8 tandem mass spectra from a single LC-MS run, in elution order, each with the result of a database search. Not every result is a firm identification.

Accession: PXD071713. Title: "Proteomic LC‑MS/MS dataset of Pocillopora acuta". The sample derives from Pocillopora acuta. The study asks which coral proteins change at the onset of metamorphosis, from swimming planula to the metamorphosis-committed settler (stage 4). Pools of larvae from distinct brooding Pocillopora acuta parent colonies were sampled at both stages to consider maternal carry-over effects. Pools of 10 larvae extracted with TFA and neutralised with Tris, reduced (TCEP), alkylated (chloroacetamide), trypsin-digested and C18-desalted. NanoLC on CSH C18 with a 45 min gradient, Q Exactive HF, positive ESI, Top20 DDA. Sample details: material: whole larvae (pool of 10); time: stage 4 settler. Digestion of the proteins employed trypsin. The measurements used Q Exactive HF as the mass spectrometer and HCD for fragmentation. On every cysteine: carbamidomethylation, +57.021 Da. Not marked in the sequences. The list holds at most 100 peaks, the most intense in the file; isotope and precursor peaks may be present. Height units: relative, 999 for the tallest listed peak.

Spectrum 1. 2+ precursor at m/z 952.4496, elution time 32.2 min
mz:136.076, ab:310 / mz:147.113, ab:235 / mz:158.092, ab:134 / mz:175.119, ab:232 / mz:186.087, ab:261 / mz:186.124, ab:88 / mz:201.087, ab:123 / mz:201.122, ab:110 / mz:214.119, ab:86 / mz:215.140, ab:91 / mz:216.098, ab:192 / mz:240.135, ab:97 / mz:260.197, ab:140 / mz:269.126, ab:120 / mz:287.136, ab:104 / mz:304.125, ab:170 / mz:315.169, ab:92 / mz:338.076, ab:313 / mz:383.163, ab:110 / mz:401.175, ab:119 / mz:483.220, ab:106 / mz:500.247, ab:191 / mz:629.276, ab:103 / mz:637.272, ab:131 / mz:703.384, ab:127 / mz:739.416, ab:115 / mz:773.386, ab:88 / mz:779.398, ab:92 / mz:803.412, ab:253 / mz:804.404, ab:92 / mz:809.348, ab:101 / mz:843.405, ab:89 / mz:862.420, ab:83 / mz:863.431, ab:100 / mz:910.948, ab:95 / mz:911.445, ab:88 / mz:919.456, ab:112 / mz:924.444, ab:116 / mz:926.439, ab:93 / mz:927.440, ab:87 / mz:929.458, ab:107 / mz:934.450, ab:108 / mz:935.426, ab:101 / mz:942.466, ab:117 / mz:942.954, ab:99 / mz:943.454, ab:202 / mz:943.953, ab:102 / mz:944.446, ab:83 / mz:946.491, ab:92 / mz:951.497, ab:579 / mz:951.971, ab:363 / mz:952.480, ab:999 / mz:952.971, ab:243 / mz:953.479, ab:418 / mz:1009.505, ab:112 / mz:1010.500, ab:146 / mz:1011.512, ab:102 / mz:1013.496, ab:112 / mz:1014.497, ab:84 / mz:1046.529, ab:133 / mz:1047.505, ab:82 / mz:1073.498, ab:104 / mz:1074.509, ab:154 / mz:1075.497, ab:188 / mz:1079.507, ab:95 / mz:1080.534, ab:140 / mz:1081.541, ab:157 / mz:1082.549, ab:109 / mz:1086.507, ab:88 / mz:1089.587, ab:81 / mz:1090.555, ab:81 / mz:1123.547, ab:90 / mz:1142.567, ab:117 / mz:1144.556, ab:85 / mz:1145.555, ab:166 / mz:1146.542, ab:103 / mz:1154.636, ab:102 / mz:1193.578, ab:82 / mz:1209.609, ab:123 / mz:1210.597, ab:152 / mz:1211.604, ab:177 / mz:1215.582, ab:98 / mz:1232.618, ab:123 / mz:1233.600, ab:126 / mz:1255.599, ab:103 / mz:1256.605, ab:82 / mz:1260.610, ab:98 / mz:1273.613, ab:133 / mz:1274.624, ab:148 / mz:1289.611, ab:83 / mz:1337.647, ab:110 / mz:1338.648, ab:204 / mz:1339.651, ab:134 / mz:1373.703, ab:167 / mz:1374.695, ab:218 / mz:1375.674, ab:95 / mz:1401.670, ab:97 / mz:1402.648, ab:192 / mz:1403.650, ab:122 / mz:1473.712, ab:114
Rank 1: no confident match
Several fragments fit a peptide of similar m/z: NATNVEQAFM[Oxidation]TM[Oxidation]AAEIK [z=2] - y1 147.113, b2 186.087, y2 260.197, b3 287.136, b4 401.175, b5 500.247, y7 779.398, y9 1073.498

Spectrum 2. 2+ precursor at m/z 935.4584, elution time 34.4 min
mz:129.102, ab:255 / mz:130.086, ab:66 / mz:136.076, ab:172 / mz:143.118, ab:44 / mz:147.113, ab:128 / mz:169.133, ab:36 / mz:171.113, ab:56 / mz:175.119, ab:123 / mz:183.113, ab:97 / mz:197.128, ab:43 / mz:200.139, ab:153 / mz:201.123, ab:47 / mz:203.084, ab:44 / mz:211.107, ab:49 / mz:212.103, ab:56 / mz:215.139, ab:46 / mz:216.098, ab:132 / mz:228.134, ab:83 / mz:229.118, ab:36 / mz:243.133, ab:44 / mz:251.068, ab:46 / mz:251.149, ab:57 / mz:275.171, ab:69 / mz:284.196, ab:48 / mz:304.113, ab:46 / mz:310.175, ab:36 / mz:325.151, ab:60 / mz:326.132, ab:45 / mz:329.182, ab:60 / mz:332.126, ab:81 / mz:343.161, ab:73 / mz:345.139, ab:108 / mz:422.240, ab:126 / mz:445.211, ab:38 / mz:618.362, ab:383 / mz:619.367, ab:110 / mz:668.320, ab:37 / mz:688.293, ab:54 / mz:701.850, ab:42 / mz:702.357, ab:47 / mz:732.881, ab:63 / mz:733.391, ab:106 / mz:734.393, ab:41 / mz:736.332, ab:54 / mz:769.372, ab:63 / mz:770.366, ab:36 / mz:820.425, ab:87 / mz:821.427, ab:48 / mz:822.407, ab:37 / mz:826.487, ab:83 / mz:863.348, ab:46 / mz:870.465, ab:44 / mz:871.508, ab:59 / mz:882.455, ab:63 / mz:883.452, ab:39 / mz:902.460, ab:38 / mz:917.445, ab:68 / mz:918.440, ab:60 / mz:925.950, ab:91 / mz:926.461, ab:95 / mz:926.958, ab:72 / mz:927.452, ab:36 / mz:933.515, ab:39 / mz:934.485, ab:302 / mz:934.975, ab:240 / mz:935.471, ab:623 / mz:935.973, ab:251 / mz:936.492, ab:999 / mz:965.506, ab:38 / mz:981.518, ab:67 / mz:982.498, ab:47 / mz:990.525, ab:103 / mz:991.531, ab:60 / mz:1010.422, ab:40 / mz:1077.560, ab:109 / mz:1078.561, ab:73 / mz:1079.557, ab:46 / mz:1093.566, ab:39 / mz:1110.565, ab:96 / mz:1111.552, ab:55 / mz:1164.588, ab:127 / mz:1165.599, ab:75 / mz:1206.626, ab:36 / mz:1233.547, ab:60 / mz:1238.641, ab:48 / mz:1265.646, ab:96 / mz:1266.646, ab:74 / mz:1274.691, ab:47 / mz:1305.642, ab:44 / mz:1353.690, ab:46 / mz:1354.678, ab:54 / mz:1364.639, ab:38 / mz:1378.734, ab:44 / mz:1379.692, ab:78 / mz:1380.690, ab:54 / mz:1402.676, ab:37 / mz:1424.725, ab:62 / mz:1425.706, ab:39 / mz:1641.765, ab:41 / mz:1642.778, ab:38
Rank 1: no confident match

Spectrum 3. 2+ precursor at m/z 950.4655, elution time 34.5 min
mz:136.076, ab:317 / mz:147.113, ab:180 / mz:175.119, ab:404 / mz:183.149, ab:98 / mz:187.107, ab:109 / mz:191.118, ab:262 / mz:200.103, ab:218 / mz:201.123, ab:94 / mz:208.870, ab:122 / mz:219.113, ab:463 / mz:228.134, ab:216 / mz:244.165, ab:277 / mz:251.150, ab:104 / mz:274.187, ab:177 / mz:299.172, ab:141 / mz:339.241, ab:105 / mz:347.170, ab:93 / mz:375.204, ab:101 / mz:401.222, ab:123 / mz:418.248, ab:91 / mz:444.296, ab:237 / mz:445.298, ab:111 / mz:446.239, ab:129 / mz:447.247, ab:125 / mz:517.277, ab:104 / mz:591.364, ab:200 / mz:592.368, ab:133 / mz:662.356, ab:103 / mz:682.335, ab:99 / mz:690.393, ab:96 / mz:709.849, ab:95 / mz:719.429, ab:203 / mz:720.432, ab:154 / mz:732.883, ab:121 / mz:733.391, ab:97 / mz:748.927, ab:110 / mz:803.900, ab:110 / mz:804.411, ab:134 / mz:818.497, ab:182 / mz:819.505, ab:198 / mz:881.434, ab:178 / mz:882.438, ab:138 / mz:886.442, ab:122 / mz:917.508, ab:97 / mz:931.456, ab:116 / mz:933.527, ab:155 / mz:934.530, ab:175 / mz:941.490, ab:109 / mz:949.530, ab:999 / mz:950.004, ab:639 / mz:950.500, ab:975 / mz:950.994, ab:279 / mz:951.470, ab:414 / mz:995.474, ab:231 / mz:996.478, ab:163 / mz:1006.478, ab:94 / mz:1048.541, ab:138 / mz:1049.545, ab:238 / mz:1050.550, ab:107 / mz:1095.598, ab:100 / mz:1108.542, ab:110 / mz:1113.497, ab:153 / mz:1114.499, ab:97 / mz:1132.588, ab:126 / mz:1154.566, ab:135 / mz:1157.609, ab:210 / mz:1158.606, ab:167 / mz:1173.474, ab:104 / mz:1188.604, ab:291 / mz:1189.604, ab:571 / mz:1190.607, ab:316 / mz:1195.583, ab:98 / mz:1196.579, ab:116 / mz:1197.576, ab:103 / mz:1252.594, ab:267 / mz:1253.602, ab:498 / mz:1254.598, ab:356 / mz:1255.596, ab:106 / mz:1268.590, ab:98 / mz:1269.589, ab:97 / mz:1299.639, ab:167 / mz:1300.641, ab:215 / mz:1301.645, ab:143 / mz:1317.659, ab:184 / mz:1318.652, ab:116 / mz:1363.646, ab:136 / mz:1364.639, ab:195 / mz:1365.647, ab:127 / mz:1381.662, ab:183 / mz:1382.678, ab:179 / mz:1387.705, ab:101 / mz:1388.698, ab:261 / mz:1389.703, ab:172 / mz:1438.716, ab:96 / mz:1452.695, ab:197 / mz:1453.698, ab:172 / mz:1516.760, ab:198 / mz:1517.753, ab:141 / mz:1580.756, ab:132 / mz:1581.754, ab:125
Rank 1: unknown

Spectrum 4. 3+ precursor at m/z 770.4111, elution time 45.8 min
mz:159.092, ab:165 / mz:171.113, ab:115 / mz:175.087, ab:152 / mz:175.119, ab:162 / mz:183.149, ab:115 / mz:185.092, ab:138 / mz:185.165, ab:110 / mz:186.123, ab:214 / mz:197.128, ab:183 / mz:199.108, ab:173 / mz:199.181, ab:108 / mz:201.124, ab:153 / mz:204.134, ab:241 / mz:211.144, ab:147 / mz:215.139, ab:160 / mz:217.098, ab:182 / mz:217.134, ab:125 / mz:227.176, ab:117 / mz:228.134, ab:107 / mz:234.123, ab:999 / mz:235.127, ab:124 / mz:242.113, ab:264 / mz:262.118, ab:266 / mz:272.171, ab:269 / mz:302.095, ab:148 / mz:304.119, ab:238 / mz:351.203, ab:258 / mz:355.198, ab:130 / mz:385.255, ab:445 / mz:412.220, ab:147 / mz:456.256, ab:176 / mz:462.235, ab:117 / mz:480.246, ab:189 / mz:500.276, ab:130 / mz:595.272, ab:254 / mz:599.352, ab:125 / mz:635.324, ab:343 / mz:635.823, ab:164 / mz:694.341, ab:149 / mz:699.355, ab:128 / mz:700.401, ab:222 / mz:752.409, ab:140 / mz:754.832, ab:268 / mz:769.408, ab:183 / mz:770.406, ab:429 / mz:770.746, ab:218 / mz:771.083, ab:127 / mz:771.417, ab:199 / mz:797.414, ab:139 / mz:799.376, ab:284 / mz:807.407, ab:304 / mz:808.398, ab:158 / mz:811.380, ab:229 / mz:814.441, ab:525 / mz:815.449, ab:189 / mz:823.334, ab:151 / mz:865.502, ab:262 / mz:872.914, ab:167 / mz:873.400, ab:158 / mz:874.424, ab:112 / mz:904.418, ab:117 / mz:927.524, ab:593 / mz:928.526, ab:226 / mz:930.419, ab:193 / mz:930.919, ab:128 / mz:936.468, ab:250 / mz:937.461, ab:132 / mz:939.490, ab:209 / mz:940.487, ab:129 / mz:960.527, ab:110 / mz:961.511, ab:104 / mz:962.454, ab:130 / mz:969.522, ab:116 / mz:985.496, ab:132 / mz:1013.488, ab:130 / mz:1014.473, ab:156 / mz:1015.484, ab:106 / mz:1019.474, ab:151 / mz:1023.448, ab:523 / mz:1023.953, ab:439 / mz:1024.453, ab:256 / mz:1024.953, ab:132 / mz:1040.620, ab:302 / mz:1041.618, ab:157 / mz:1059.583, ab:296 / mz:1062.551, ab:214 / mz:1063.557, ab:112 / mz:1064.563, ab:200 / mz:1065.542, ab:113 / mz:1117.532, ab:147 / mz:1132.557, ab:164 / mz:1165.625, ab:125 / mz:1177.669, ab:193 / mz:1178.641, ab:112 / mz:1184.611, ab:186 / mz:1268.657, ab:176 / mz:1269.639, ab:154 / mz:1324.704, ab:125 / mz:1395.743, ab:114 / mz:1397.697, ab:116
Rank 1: unidentified
Several fragments fit a peptide of similar m/z: NFGEDMTDEGFKELVDEFGK [z=3] - y2 204.134, b2 262.118, y3 351.203, y4 480.246, y5 595.272, y6 694.341, y8 936.468, y9 1064.563, y11 1268.657, y12 1397.697

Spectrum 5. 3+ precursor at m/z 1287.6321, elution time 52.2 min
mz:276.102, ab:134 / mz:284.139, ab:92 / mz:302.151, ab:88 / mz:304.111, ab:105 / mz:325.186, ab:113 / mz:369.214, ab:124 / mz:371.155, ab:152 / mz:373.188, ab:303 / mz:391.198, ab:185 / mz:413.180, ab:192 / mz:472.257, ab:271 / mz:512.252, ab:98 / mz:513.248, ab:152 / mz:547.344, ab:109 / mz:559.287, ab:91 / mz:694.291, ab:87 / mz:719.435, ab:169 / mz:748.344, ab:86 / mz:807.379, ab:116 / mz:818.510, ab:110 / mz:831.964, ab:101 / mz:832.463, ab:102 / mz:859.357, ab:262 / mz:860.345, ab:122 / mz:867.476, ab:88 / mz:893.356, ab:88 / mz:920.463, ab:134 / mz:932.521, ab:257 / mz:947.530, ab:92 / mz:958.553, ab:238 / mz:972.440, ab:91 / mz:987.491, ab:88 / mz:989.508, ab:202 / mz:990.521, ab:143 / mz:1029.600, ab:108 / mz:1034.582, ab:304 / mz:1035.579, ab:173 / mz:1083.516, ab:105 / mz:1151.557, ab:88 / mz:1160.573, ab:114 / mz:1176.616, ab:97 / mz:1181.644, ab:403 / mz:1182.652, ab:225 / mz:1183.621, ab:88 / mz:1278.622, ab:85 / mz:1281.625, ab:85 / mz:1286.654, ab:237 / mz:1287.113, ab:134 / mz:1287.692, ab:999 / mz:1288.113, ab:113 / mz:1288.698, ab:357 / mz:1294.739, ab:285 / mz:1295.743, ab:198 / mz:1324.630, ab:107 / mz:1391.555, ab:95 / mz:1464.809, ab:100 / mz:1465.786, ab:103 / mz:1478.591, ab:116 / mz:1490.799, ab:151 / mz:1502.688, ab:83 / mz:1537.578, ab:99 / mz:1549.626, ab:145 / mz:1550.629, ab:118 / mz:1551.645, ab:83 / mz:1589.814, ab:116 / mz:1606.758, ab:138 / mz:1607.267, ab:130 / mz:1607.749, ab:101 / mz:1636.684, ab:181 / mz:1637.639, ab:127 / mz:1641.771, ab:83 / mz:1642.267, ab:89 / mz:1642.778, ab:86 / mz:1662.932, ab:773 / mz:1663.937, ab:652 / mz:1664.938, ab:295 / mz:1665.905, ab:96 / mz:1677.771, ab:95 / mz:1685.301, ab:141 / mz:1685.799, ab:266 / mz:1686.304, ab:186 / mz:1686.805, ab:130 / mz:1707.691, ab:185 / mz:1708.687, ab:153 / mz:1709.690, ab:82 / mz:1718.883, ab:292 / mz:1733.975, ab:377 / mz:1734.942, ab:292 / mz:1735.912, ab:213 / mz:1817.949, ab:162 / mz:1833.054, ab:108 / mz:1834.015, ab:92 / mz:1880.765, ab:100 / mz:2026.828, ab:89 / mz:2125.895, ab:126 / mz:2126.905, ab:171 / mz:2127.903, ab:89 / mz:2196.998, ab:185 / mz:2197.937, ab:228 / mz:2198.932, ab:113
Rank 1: none found

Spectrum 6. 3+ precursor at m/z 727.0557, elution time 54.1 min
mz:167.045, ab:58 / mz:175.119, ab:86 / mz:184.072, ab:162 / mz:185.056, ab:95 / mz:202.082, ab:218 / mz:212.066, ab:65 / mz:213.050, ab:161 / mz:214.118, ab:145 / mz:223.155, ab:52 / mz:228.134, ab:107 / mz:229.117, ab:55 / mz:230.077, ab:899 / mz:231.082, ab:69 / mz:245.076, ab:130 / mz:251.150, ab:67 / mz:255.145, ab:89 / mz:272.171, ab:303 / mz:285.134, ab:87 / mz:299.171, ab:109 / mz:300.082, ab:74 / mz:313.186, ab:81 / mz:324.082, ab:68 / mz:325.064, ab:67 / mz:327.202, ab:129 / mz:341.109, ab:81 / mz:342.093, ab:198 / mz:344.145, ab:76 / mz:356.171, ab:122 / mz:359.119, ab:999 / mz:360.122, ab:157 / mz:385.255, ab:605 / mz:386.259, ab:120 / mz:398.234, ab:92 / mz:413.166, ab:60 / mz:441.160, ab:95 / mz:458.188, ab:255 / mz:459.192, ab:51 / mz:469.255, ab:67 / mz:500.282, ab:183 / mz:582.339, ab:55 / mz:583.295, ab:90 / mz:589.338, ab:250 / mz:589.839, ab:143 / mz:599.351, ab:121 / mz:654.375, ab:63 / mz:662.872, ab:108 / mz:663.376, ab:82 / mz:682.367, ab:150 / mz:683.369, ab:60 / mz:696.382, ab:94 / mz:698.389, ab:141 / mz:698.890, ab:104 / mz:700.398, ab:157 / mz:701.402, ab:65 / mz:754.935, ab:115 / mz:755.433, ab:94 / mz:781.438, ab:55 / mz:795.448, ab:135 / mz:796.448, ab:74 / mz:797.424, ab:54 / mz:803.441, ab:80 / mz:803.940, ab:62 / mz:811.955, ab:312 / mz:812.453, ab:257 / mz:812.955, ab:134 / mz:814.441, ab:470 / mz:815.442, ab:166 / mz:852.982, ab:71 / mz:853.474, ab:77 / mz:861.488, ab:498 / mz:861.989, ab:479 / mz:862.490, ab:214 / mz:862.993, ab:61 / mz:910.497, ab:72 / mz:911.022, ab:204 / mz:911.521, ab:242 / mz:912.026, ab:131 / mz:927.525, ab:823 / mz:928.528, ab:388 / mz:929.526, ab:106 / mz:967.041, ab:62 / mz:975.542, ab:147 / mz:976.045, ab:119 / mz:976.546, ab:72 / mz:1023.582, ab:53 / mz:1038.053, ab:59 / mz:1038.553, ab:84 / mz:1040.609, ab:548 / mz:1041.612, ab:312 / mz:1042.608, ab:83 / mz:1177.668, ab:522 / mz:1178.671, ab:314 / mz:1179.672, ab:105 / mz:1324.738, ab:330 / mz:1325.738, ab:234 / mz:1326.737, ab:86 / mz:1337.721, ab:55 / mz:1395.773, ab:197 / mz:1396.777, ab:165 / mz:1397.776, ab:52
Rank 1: unassigned

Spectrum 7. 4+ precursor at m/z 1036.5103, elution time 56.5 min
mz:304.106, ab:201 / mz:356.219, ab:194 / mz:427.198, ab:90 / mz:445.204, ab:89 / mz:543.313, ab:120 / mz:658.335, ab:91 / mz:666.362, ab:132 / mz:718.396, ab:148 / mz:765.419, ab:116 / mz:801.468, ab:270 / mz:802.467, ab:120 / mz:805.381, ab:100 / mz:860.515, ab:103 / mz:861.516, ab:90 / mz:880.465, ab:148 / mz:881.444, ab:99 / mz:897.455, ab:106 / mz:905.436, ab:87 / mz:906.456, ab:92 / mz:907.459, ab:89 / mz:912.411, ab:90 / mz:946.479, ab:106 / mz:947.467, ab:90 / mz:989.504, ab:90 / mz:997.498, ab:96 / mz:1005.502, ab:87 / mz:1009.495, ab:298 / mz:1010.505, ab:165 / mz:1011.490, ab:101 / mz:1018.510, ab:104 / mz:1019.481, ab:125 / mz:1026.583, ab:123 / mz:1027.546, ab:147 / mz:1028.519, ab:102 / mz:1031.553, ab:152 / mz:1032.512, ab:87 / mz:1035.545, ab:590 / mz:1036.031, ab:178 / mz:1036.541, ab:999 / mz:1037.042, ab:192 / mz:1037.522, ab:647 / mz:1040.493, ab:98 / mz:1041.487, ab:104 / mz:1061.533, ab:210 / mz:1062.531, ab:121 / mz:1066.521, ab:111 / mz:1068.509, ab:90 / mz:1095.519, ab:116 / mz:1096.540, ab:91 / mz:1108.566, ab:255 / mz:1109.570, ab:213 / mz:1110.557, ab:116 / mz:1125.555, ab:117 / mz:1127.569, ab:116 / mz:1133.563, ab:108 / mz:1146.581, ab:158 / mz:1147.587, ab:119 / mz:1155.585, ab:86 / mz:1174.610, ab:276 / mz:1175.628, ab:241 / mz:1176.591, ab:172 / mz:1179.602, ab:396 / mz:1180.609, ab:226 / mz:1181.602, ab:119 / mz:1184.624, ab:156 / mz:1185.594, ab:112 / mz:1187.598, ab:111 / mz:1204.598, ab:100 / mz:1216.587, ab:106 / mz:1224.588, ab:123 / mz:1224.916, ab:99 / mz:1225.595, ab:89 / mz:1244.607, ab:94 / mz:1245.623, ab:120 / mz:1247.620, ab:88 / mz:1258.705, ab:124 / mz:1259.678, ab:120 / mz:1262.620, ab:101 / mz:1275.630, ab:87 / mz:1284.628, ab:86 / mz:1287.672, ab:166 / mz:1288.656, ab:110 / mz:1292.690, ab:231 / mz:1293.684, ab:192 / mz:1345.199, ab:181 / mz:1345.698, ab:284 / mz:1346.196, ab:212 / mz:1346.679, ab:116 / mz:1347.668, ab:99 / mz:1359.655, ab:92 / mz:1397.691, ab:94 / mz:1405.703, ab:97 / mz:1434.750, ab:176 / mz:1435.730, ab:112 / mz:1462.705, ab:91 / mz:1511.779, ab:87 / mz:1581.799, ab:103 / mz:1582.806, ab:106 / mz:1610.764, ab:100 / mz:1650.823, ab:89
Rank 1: none found

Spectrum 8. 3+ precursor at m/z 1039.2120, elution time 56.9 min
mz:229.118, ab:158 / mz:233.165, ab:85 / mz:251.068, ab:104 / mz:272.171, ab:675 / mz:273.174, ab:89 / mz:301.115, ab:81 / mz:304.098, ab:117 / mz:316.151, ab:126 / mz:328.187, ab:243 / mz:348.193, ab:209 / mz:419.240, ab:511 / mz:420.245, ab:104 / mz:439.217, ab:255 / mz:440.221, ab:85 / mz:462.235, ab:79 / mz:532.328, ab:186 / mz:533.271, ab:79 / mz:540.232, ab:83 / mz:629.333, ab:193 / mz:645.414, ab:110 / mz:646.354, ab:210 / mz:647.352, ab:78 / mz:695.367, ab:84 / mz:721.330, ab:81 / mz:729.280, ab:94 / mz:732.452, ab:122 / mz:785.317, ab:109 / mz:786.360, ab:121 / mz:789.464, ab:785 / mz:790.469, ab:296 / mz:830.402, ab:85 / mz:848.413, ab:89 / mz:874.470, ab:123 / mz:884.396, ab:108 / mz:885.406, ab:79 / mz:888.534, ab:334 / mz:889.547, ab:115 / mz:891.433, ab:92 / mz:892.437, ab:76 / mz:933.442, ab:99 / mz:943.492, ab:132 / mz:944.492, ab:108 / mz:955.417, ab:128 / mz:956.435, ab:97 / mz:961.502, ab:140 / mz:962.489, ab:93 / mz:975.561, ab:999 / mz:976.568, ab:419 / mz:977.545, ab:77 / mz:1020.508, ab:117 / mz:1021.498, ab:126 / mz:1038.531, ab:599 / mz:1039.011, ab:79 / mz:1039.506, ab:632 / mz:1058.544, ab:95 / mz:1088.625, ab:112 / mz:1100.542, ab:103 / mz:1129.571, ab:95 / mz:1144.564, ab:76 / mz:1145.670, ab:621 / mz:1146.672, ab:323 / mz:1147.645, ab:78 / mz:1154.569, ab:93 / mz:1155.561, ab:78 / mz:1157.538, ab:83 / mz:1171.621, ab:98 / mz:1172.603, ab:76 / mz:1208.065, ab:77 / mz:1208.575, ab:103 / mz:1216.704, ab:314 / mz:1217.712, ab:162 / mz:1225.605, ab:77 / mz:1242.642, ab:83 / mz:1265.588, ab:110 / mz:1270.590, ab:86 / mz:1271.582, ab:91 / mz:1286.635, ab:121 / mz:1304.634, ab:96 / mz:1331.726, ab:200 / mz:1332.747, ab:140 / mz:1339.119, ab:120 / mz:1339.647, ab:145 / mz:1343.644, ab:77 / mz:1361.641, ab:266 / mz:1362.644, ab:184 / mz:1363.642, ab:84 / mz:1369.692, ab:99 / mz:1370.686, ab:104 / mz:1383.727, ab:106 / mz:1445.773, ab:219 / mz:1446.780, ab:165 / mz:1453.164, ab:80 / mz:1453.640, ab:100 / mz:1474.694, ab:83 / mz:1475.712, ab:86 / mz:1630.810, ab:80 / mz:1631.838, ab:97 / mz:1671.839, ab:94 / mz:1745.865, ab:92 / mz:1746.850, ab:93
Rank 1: no peptide assigned